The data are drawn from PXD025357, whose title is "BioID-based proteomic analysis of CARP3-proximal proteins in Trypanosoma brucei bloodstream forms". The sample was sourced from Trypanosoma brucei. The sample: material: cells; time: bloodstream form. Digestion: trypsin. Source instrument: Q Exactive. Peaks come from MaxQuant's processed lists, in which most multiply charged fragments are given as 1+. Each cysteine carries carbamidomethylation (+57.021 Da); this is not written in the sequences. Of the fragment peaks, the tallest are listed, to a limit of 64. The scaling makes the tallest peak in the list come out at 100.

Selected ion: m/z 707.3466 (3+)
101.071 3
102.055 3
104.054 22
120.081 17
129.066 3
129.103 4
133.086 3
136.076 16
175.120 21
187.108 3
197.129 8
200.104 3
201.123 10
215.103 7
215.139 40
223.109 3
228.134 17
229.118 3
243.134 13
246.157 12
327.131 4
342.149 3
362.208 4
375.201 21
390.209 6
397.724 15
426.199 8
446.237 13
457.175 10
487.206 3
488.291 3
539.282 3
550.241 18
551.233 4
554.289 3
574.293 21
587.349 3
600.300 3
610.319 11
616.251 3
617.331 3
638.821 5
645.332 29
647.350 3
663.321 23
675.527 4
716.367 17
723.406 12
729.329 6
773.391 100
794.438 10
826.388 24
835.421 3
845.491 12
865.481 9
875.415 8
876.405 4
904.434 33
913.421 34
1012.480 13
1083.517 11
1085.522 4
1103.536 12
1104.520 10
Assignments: [(175.12, "y1+ +R"), (246.16, "y2+ +A"), (446.24, "y4+ +AE"), (574.29, "y5+ +Q"), (645.33, "y6+ +A"), (716.37, "y7+ +A"), (773.39, "y8+ +G"), (904.43, "y9+ +M"), (228.13, "b2+ +LN"), (375.20, "b3+ +F"), (488.29, "b4+ +L"), (617.33, "b5+ +E"), (875.42, "b7+ +EE"), (1103.54, "b9+ +LD"), (600.30, "b5-NH3+"), (1085.52, "b9-H2O+"), (129.07, "internal-GA"), (200.10, "internal-AQ"), (201.12, "internal-LD-CO"), (215.14, "internal-LE-CO"), (229.12, "internal-LD"), (243.13, "internal-LE"), (487.21, "internal-EELD"), (101.07, "immonium Q"), (102.06, "immonium E"), (104.05, "immonium M"), (120.08, "immonium F")]
Rank 1: LNFLEEELDIMGAAQAEAR
Confidence: confident, 99%
Competing matches: none close
Modifications: none | Cleavages seen: 14 of 18 | Precursor neutral mass: 2119.018 Da